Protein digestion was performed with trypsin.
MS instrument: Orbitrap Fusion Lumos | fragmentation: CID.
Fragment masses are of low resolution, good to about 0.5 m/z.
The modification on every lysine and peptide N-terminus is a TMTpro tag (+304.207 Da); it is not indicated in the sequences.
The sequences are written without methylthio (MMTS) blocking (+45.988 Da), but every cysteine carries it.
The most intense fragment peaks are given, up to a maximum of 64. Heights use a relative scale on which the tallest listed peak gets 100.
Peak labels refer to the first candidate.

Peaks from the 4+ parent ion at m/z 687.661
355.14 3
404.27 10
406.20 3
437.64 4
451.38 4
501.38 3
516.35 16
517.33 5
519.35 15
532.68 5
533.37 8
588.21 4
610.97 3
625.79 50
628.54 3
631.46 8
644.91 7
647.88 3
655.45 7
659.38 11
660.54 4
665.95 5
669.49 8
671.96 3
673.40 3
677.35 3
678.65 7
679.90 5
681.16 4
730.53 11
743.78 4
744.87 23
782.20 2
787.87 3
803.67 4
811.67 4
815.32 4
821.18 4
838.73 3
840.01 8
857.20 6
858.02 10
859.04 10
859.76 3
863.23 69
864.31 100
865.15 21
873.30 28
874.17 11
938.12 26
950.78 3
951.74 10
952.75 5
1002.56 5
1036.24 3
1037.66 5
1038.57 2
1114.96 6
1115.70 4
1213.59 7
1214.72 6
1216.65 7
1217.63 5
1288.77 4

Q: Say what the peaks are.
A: 625.79 -> y11+++ | 873.30 -> b5 | 938.12 -> y11++ | 744.87 -> b12+++ | 516.35 -> y4 | 519.35 -> b2 | 730.53 -> b8++ | 874.17 -> b5 isotope | 631.46 -> y5 | 644.91 -> y8++ | 1002.56 -> y12++ | 517.33 -> y4 isotope | 1288.77 -> y8 | 406.20 -> b1 | 501.38 -> b2-H2O

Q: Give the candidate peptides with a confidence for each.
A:
#1 TLPQEPGKPQKDEVLR - 0.99